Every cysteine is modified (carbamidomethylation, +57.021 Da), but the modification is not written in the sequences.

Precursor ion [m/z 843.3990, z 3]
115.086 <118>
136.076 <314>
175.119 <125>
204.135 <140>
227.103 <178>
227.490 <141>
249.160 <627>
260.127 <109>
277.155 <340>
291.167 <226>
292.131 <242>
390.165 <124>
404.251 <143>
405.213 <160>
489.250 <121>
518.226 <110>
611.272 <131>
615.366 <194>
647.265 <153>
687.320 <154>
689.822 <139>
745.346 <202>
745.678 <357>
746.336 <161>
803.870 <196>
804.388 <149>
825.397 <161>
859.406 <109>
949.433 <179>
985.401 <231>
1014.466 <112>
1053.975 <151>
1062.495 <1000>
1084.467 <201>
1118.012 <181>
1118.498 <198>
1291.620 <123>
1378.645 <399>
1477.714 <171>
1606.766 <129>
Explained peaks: 204.135 (y2 +GK); 291.167 (y3 +S); 404.251 (y4 +I); 1291.620 (y11); 1378.645 (y12 +S); 689.822 (y12(2+)); 1477.714 (y13 +V); 1606.766 (y14 +E); 803.870 (y14(2+)); 949.433 (y16(2+) +YQ); 1062.495 (y18(2+) +PE); 277.155 (b2 +LY); 405.213 (b3 +Q); 859.406 (y15-NH3(2+)); 1118.012 (y19-NH3(2+)); 1053.975 (b17-H2O(2+)); 249.160 (a2); 227.103 (internal PE); 292.131 (internal YQ); 390.165 (internal PEY); 518.226 (internal YQPE); 647.265 (internal PEYQE); 746.336 (internal PEYQEV); 136.076 (Y immonium)
Peptide call: LYQPEYQEVSTEEQREDISGK
ID confidence: 99%
Elemental formula: C108H166N28O42 | Error: +1.5 ppm | Bond coverage: 10 of 20 | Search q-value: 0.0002 | Source protein: Hypoxia up-regulated protein 1 (HYOU1, A0A3Q1MJM1) | Protein positions: 801-821 | Species: Bos taurus | Observed mass: 2527.175 Da

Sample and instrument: Taxon: Bos taurus. The sample: strain: Holstein; material: rumen epithelium. Protein cleavage by trypsin. Which instrument and fragmentation? Q Exactive HF and HCD.